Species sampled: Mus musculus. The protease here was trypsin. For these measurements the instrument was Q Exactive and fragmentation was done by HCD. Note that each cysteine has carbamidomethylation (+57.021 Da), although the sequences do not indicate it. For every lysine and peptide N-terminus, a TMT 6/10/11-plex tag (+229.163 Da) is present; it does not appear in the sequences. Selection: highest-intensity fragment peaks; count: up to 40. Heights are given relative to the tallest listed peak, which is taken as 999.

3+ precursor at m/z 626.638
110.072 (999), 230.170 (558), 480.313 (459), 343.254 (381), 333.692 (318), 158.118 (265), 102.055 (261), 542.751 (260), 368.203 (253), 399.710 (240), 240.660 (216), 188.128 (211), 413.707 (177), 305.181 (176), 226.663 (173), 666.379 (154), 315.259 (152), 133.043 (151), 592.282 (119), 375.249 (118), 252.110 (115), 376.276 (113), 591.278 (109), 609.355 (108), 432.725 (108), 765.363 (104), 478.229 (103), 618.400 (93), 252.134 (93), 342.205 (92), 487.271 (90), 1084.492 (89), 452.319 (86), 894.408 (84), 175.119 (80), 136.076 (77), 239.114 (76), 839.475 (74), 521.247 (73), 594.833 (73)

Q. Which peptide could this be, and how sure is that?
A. IHEGCEEPATHNALA
Confidence: confident
Competing matches: none in contention

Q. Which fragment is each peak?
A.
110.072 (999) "imm. H", 230.170 (558) "cleaved tag", 480.313 (459) "b2", 343.254 (381) "b1", 333.692 (318) "b4^2", 158.118 (265) "none", 102.055 (261) "imm. E", 542.751 (260) "b7^2", 368.203 (253) "none", 399.710 (240) "none", 240.660 (216) "b2^2", 188.128 (211) "none", 413.707 (177) "b5^2", 305.181 (176) "b3^2", 226.663 (173) "none", 666.379 (154) "b4", 315.259 (152) "a1", 133.043 (151) "imm. C(cam)", 592.282 (119) "internal PATHNA", 375.249 (118) "none", 252.110 (115) "internal HN", 376.276 (113) "none", 591.278 (109) "b8^2", 609.355 (108) "b3", 432.725 (108) "none", 765.363 (104) "none", 478.229 (103) "b6^2", 618.400 (93) "none", 252.134 (93) "none", 342.205 (92) "none", 487.271 (90) "none", 1084.492 (89) "b7", 452.319 (86) "a2", 894.408 (84) "none", 175.119 (80) "none", 136.076 (77) "none", 239.114 (76) "internal TH", 839.475 (74) "none", 521.247 (73) "internal PATHN", 594.833 (73) "none"

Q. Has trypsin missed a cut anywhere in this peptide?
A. None were missed.

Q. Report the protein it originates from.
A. Clathrin heavy chain 1 (Cltc, Q68FD5), residues 866 to 880; the same sequence is also encoded elsewhere (other genes: 1).

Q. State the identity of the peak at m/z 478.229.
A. mz=478.229; ion=b6^2; description=the first 6 residues (IHEGCE), charge 2+

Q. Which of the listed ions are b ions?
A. b1, b2, b3, b4, b5, b6, b7 and b8.